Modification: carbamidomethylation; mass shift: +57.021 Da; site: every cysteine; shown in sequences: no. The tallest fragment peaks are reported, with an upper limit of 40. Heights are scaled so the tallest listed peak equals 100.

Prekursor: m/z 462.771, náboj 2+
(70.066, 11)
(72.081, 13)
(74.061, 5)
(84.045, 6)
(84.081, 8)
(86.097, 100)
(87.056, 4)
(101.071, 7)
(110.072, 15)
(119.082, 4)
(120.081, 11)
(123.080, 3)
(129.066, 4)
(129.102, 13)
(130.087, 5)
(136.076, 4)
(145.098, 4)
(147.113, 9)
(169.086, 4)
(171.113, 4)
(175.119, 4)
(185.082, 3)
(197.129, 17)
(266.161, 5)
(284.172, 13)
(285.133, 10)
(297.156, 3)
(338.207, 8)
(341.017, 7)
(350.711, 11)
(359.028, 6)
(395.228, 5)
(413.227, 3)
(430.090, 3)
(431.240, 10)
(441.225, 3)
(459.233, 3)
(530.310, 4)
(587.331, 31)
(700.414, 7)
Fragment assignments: 147.113 (y1 +K); 284.172 (y2 +H); 431.240 (y3 +F); 530.310 (y4 +V); 587.331 (y5 +G); 700.414 (y6 +L); 350.711 (y6^2); 338.207 (b3 +[Gln->pyro-Glu]-QIL); 395.228 (b4 +G); 129.102 (y1-18); 130.087 (y1-17); 266.161 (y2-18); 413.227 (y3-18); 84.045 (a1); 197.129 (a2); 171.113 (internal LG); 285.133 (internal FH); 441.225 (internal GVFH); 72.081 (V immonium); 84.081 (K-17 immonium); 86.097 (L/I immonium); 101.071 (Q immonium); 110.072 (H immonium); 120.081 (F immonium)
Putative peptide: [Gln->pyro-Glu]-QILGVFHK (99%)
Modified residues: cyclisation to pyroglutamate on the N-terminus
Monoisotopic mass: 923.5229 Da
Matched intensity: 81%
Bonds covered: 6 of 7
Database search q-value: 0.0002
Source protein: Cof-like hydrolase (ANACAC_00388, B0MA15)
Location: 90-97
Protein's organism: Anaerostipes caccae
Stretches of unproven order: Q1-I2

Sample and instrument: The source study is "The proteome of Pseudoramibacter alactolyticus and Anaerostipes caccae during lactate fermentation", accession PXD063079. The study covers Anaerostipes caccae and Pseudoramibacter alactolyticus. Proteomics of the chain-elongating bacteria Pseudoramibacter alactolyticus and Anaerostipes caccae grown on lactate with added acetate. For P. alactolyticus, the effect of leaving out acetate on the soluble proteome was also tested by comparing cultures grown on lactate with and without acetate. Recorded for this sample: material: cells; time: mid-exponential phase. The digest was prepared with trypsin. How were the spectra acquired? On Q Exactive, using HCD.